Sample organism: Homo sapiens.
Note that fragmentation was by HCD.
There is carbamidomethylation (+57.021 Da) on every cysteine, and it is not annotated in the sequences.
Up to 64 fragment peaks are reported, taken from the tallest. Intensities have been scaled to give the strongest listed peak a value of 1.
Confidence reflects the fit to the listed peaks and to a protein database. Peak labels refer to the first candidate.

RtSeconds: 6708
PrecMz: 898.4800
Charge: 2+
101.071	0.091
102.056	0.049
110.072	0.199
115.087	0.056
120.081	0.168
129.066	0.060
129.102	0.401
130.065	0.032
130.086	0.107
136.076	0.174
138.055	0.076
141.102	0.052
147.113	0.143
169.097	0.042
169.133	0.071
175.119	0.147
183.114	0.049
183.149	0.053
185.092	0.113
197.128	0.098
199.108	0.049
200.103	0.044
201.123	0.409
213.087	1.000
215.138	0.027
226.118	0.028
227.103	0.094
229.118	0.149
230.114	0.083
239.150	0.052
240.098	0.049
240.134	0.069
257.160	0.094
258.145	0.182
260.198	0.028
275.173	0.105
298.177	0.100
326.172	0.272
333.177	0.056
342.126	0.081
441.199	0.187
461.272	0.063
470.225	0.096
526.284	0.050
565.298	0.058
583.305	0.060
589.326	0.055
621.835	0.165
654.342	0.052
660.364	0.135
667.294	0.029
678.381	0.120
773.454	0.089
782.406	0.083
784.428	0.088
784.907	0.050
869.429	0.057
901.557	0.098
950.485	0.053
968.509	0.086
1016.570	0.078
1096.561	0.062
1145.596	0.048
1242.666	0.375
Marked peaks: 147.113 = y1; 275.173 = y2; 461.272 = y4; 589.326 = y5; 660.364 = y6; 773.454 = y7; 901.557 = y8; 1016.570 = y9; 1145.596 = y10; 1242.666 = y11; 621.835 = y11^2; 678.381 = y12^2; 784.428 = y14^2; 229.118 = b2; 326.172 = b3; 441.199 = b4; 129.102 = y1-H2O; 130.086 = y1-NH3; 257.160 = y2-H2O; 258.145 = y2-NH3; 201.123 = a2; 298.177 = a3; 185.092 = int PD-CO; 199.108 = int PE-CO; 200.103 = int AQ; 213.087 = int PD; 227.103 = int PE; 470.225 = int PEDK; 583.305 = int PEDKL; 654.342 = int PEDKLA; 667.294 = int PDLPED; 101.071 = imm(Q); 102.056 = imm(E)
Assignment: DLPDLPEDKLAQSVQK
Probability correct: 0.99
Molecular formula: C78H130N20O28
Theoretical neutral mass: 1794.9363 Da
Error: +5.1 ppm
Source protein: Hypoxia up-regulated protein 1 (HYOU1, Q9Y4L1)
Residues: 707-722